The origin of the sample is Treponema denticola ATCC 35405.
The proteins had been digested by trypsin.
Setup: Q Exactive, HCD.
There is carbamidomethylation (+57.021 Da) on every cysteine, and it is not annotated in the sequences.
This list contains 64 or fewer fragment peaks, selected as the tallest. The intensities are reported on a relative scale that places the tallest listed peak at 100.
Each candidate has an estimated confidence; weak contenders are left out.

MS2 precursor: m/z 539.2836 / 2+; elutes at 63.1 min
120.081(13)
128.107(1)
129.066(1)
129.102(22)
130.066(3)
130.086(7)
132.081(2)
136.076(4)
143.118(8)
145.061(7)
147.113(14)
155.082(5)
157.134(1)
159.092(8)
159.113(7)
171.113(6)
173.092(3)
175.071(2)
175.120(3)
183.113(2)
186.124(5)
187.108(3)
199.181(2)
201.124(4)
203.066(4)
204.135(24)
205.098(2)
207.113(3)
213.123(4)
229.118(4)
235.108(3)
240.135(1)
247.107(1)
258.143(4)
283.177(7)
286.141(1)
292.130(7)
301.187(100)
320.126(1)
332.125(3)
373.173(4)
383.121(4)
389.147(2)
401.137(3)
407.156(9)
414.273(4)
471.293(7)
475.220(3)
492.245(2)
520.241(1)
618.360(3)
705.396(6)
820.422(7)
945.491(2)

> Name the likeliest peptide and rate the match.
SGLDSFGLPGK, almost certain

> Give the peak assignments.
  301.187 y3
  204.135 y2
  129.102 y1-H2O
  147.113 y1
  120.081 imm. F
  407.156 int. DSFG
  143.118 int. GL-CO
  145.061 b2
  292.130 int. SFG
  130.086 y1-NH3
  283.177 y3-H2O
  820.422 y8
  471.293 y5
  705.396 y7
  171.113 int. GL
  186.124 y2-H2O
  155.082 int. PG
  258.143 b3
  229.118 int. LD
  373.173 b4
  414.273 y4
  203.066 int. DS
  201.124 int. LD-CO
  207.113 int. SF-CO
  235.108 int. SF
  187.108 y2-NH3
  618.360 y6
  205.098 int. FG
  175.071 int. DS-CO
  240.135 b3-H2O
  286.141 int. GLD

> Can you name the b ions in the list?
b2, b3 and b4.

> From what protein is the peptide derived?
DNA gyrase subunit B (gyrB, O87545), residues 401 to 411.

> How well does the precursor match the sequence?
Expected m/z 539.2824; deviation +2.2 ppm.